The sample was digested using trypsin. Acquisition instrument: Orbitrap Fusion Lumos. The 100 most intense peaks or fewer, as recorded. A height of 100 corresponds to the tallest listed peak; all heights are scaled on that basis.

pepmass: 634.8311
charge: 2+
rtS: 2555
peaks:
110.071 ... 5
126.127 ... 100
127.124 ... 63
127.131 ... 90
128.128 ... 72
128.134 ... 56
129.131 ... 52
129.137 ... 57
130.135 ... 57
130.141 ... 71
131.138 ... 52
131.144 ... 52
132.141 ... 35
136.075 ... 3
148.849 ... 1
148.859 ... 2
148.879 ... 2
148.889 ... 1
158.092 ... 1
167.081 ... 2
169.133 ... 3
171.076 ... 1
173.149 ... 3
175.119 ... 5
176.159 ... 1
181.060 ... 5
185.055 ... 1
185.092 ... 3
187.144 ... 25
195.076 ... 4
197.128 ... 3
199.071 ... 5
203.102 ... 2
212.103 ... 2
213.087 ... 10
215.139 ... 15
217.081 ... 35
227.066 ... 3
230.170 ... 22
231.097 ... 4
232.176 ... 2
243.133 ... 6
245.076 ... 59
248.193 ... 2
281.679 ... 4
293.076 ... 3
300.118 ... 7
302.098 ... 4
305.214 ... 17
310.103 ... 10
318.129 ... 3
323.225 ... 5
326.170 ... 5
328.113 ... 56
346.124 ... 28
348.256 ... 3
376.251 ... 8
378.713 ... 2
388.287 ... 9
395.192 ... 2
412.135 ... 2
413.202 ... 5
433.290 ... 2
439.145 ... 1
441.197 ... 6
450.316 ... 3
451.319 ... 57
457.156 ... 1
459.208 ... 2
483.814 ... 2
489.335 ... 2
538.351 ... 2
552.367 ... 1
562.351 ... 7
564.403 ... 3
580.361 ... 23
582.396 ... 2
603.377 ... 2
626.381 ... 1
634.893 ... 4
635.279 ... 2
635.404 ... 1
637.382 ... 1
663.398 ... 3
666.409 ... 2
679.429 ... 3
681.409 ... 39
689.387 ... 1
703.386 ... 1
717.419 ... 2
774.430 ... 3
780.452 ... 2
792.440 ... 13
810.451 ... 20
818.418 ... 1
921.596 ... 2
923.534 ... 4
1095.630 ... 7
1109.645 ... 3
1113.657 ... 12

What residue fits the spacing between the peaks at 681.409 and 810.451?
Observed difference: 129.042. Matching residue: glutamate (E). Residue mass: 129.043.

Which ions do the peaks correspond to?
126.127 tag reporter
127.131 tag reporter
128.128 tag reporter
130.141 tag reporter
127.124 tag reporter
245.076 b2
129.137 tag reporter
130.135 tag reporter
451.319 y1
128.134 tag reporter
328.113 b3-H2O
131.144 tag reporter
131.138 tag reporter
129.131 tag reporter
681.409 y3
132.141 tag reporter
217.081 a2
346.124 b3
187.144 TL-CO internal
580.361 y2
810.451 y4
305.214 tag ion
215.139 TL internal
792.440 y4-H2O
213.087 ET-H2O internal
562.351 y2-H2O
441.197 b4-H2O
243.133 LE internal
231.097 ET internal
923.534 y5
227.066 b2-H2O
197.128 TL-H2O internal
318.129 a3
663.398 y3-H2O
203.102 ET-CO internal
459.208 b4

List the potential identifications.
DETLETEK[TMTpro] (high, 99%)

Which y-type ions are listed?
y1, y2, y3, y4 and y5.